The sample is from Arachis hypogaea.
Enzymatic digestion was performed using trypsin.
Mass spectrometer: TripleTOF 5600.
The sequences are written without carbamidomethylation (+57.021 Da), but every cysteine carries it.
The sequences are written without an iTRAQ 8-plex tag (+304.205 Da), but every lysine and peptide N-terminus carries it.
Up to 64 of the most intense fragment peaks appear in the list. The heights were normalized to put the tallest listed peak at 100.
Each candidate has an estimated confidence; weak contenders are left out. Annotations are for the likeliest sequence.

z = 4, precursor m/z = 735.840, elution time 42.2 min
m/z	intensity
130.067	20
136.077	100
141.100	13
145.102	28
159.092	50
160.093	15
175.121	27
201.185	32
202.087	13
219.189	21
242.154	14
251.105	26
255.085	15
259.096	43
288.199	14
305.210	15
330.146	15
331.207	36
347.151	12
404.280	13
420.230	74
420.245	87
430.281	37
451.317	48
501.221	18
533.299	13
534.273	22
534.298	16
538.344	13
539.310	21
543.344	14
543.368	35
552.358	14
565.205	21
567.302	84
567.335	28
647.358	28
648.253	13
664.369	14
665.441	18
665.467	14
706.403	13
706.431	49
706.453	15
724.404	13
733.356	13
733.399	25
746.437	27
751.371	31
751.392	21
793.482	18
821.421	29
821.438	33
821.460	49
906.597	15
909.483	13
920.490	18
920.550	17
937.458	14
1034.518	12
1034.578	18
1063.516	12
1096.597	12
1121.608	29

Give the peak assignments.
y1 = 175.121, y3 = 331.207, y4 = 430.281, y5 = 543.368, y6 = 706.431, y7 = 821.460, y9 = 1034.578, y10 = 1121.608, b1 = 420.245, b2 = 567.302, b3 = 664.369, b4 = 751.392, b4-18 = 733.399, b6-17 = 1034.518, a2 = 539.310, SY internal = 251.105, immonium Y = 136.077, immonium W = 159.092

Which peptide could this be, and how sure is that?
DFPSWNDSDNSSYSNVDYLVGVR
ID confidence: very strong, 99%

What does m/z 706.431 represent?
At m/z 706.431 the ion is y6, which denotes the last 6 residues (YLVGVR), charge 1+.

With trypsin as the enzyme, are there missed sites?
None were missed.

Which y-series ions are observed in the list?
y1, y3, y4, y5, y6, y7, y9 and y10.

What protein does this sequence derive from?
Acetyl-coenzyme A carboxylase carboxyl transferase subunit beta, chloroplastic (accD2, E6Y6S1), residues 48 to 70; it is shared, with other genes numbering 3.